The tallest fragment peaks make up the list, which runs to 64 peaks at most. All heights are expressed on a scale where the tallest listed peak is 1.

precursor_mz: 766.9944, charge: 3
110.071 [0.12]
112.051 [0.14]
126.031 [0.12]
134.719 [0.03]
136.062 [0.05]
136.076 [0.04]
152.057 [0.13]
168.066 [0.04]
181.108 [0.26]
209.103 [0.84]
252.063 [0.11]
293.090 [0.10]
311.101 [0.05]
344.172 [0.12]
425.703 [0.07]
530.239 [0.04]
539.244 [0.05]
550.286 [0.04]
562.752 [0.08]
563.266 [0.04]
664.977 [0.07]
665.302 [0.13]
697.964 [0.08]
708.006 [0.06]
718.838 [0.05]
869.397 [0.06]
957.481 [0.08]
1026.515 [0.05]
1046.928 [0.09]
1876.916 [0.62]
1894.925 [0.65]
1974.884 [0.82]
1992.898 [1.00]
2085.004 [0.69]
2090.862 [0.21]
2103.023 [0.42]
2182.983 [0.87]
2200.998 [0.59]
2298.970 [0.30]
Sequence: HAPPFHYSS(+79.97)APNS(+79.97)TDKLNR - 30% / HAPPFHYS(+79.97)SAPNS(+79.97)TDKLNR - 20% / HAPPFHYSS(+79.97)APNST(+79.97)DKLNR - 20% / HAPPFHYS(+79.97)SAPNST(+79.97)DKLNR - 15% / other - 15%
Neutral mass: 2297.961 Da
Assigned peaks, assuming the first: 110.071 (immonium H) | 136.076 (immonium Y) | 181.108 (a2) | 209.103 (b2) | 344.172 (b6++) | 425.703 (b7++) | 539.244 (b10-H3PO4++) | 550.286 (b5) | 562.752 (y9++) | 1026.515 (y9-H3PO4) | 1992.898 (y17-H3PO4) | 2090.862 (y17) | 2298.970 (p)

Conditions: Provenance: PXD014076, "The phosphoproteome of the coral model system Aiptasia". organism=Exaiptasia diaphana. Sample details: material: whole anemones; extract: TiO2 phosphopeptide enrichment after high pH fractionation. Proteins were proteolysed with trypsin. Charge deconvolution was applied to those fragments whose charge was readable.